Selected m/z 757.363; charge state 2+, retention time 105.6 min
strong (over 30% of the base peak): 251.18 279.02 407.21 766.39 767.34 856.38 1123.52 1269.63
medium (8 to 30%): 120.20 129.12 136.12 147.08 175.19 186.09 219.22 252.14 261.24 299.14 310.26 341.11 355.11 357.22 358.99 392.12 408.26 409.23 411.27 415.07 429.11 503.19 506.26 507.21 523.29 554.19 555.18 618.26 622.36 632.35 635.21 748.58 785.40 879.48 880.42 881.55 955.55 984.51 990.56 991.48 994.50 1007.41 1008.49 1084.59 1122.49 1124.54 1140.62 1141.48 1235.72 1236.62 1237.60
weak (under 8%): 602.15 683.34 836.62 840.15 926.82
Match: DYLDQLPDFPYK
P(correct): 99%
Modifications: none | Chemical formula: C72H100N14O22 | Calculated monoisotopic mass: 1512.7137 Da | Explained intensity: 40% | Bonds covered: 9 of 11 | Measured neutral mass: 1512.711 Da | Order not shown by the fragments: D1-Y2, P7-D8
Peak identities: 147.08 -> y1+, 310.26 -> y2+, 407.21 -> y3+, 554.19 -> y4+, 766.39 -> y6+, 879.48 -> y7+, 1007.41 -> y8+, 1122.49 -> y9+, 1235.72 -> y10+, 279.02 -> b2+, 392.12 -> b3+, 507.21 -> b4+, 635.21 -> b5+, 129.12 -> y1-H2O+, 618.26 -> b5-NH3+, 251.18 -> a2+, 748.58 -> p-H2O++, 120.20 -> immonium F, 136.12 -> immonium Y, 408.26 -> y3+ 13C

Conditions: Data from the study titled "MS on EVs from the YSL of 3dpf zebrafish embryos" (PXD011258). Source species: Danio rerio. Recorded for this sample: material: extracellular vesicles. Digestion protease: trypsin. Precursors were fragmented using HCD; instrument: LTQ Orbitrap. Low-resolution MS/MS; allow 0.5 m/z on fragment masses.